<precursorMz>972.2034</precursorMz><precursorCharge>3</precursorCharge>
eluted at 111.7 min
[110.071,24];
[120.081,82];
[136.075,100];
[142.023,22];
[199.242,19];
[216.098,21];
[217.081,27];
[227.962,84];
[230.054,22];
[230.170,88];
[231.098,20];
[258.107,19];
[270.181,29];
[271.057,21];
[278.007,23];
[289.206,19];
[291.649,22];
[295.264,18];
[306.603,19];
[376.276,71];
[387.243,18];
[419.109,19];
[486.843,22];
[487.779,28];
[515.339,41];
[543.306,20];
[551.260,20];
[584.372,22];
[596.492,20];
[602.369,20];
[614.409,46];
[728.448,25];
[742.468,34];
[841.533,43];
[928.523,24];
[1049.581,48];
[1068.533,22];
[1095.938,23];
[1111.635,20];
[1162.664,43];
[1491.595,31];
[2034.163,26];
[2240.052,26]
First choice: (+229.16)-TIAVNYTGLVNTTTAILDFWDK(+229.16) 0.90
Mods: a TMT 6/10/11-plex tag on the N-terminus and a TMT 6/10/11-plex tag on K22; Theoretical neutral mass: 2913.5894 Da; Explained intensity: 41%; Cleavages seen: 6 of 21; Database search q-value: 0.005; Order taken from the database: T1-A3, Y6-G8, V10-D21
Marked peaks: {"136.075": "Imm-Y", "230.170": "whole tag", "120.081": "Imm-F", "376.276": "y1", "1049.581": "b8", "614.409": "b4", "1162.664": "b9", "515.339": "b3", "270.181": "internal GLV", "728.448": "b5"}

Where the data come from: Organism(s): Drosophila melanogaster. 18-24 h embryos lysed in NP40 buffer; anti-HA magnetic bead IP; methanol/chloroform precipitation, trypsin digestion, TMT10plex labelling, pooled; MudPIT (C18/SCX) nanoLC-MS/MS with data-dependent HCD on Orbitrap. The sample: material: embryos; time: 18-24 h after egg laying; extract: anti-HA immunoprecipitation; mixed conditions: BRWD3-HA IP and Oregon-R control IP, 3 replicates each. For digestion, trypsin was used. Instrument: Orbitrap Fusion, HCD.